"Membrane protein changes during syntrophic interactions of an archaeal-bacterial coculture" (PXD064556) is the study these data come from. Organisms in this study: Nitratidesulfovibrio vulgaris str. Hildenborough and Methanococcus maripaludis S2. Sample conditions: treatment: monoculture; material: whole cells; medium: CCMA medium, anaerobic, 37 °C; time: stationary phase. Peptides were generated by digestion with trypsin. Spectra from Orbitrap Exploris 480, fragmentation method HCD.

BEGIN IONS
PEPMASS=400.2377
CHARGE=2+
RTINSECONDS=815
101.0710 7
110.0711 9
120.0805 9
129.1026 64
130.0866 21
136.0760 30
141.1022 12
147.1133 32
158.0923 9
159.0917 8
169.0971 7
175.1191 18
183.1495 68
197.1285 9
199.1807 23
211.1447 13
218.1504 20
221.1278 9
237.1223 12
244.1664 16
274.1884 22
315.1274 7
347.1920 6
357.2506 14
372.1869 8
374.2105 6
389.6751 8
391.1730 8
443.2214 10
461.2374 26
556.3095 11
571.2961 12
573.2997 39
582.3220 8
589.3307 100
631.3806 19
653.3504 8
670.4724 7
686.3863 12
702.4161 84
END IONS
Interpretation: PIKNEAK (0.98)
Mods: none
Calculated mass: 798.4600 Da
Error: +1.1 ppm
Matched intensity: 57%
Cleavages seen: 6 of 6
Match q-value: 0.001
Order taken from the database: none
Fragment annotation: {"y1-18": 129.1026, "y1-17": 130.0866, "y1": 147.1133, "a2": 183.1495, "b2": 211.1447, "y2": 218.1504, "y3": 347.1920, "internal-KNE": 372.1869, "y4-18": 443.2214, "y4": 461.2374, "b5": 582.3220, "y5": 589.3307, "y6": 702.4161}